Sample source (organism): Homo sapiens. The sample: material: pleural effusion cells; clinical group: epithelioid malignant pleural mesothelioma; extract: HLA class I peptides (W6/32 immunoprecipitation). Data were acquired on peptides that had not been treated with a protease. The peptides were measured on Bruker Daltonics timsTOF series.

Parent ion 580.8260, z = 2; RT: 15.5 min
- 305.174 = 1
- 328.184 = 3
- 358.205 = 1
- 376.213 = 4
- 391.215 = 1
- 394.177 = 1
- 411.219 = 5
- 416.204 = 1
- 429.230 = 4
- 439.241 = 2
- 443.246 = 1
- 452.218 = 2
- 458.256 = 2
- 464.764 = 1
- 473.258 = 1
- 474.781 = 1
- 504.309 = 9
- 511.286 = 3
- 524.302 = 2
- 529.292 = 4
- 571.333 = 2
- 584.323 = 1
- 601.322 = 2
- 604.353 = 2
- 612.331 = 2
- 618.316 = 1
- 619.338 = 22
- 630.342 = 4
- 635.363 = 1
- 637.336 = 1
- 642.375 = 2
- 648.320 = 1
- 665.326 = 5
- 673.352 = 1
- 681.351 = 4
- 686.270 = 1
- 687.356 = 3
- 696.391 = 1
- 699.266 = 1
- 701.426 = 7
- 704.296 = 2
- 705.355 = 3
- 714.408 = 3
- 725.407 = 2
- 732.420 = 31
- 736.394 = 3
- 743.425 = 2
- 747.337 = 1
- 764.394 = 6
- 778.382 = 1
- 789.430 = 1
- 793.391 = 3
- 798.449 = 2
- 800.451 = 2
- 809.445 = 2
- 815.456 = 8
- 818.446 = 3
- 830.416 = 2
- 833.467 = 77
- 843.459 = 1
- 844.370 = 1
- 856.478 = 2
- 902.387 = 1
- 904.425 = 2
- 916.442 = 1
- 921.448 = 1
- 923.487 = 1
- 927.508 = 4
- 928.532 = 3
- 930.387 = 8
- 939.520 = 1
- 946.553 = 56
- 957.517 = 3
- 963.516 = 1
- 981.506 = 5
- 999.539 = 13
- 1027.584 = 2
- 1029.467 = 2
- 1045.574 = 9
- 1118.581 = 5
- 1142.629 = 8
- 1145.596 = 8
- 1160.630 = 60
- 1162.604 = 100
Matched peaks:
| m/z | ion |
|---|---|
| 833.467 | y8 |
| 1160.630 | p |
| 946.553 | y9 |
| 732.420 | y7 |
| 619.338 | y6 |
| 504.309 | y5 |
| 815.456 | y8-H2O |
| 411.219 | b4-H2O |
| 429.230 | b4 |
| 376.213 | y4 |
| 928.532 | y9-H2O |
| 328.184 | b3 |
| 714.408 | y7-H2O |
| 957.517 | b9 |
| 856.478 | b8 |
| 458.256 | internal-TIDK |
| 601.322 | y6-H2O |
| 524.302 | b5-H2O |
| 358.205 | y4-H2O |
| 443.246 | internal-ITID |
| 416.204 | internal-DKAT |
Possible identities:
1) DVITIDKATGK: 99%
Calculated monoisotopic mass: 1159.6449 Da
Matched intensity: 52%
Bond coverage: 8 of 10
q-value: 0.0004
Taxon: Homo sapiens